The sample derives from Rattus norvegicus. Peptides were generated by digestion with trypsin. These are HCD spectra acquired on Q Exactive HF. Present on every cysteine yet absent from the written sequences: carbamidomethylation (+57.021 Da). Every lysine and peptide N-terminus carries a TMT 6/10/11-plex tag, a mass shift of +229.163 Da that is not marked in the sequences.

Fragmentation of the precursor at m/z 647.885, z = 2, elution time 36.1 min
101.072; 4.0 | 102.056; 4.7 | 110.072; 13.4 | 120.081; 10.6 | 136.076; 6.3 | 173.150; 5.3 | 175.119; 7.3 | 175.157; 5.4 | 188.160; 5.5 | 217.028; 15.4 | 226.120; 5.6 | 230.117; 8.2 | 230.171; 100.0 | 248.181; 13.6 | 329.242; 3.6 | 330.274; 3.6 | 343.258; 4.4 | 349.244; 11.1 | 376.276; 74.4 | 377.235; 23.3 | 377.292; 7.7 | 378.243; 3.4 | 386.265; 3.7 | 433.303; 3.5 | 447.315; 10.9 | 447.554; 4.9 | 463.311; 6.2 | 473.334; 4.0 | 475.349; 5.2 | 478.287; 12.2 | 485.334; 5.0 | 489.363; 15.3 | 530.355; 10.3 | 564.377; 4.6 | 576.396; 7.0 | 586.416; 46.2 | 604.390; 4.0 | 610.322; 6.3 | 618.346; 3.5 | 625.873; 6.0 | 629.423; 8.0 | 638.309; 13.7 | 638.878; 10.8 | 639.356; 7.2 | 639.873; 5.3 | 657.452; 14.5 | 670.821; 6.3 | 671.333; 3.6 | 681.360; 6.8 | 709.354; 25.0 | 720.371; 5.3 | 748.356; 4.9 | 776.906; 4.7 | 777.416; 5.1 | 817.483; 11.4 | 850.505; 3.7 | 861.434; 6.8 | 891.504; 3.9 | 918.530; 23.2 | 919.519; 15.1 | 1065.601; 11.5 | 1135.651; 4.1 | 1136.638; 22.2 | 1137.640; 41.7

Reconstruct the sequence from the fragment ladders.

Since the precursor at m/z 647.885 has charge 2+, its neutral mass is 1293.755 Da.

y series from the C-terminal end, starting value H2O + H+ (19.018):
y1 376.276: +357.258 = K(+229.16)
y2 489.363: +113.087 = L/I
y3 586.416: +97.053 = P
y4 657.452: +71.036 = A
y5 817.483: +160.031 = C(+57.02)
y6 918.530: +101.047 = T
Mass difference, last y ion to MH+: 376.23 = F with the terminal +229.16

b-ion series, N-terminus onward, starting at 1.007 (a proton):
b1 377.235: +376.228 = F with the terminal +229.16
b2 478.287: +101.052 = T
b4 709.354: +231.067 = a mass that would fit A + C(+57.02)
Mass difference, last b ion to MH+ minus H2O: 567.40 = an unread stretch

The matched sequence, FTCAPLK, has a theoretical mass of 1293.752 Da. Telling L from I takes more than these masses.

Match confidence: 99%
Matched peaks: 120.081 [imm(F)]; 230.171 [intact tag]; 349.244 [a1]; 376.276 [y1]; 377.235 [b1]; 478.287 [b2]; 489.363 [y2]; 586.416 [y3]; 610.322 [a3]; 638.878 [precursor-H2O++]; 657.452 [y4]; 681.360 [a4]; 709.354 [b4]; 817.483 [y5]; 918.530 [y6]